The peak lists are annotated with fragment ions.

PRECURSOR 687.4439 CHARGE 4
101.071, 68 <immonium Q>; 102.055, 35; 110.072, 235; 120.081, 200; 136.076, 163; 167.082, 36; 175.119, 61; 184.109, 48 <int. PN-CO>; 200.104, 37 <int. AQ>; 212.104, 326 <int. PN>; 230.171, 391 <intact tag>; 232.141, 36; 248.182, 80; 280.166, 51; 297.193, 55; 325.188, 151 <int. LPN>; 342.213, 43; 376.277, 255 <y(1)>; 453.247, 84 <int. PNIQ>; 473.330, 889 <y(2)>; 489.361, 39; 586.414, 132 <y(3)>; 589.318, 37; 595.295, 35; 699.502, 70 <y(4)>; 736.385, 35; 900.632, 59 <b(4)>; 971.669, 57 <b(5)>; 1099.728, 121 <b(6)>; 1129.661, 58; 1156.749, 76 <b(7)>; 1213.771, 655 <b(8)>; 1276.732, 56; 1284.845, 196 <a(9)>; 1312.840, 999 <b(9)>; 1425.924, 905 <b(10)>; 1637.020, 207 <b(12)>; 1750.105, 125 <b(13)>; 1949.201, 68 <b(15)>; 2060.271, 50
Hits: {"[TMT6plex]-K[TMT6plex]VTIAQGGVLPNIQAVLLPK[TMT6plex]": "99%"}
Modified residues: a TMT 6/10/11-plex tag on the N-terminus, a TMT 6/10/11-plex tag on K1 and a TMT 6/10/11-plex tag on K20 | Molecular formula: C119[13C]12H227N28[15N]3O31 | Mass error: +0.4 ppm | Backbone bonds with an ion: 14 of 19

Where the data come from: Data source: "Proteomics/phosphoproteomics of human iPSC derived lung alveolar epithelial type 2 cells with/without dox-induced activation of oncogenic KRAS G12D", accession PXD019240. The biological material was derived from Homo sapiens. Experimental condition: strain: iPSC line with NKX2-1 GFP and SFTPC tdTomato reporters; material: iPSC-derived alveolar epithelial type 2 cells; genotype: doxycycline-inducible KRAS G12D in AAVS1; extract: whole proteome; tmt mix: doxycycline vs vehicle. The protease used was trypsin. What were the spectra measured on? Q Exactive HF-X. These are deconvoluted peaks, so an ion of higher charge, the precursor included, can appear at its 1+ m/z.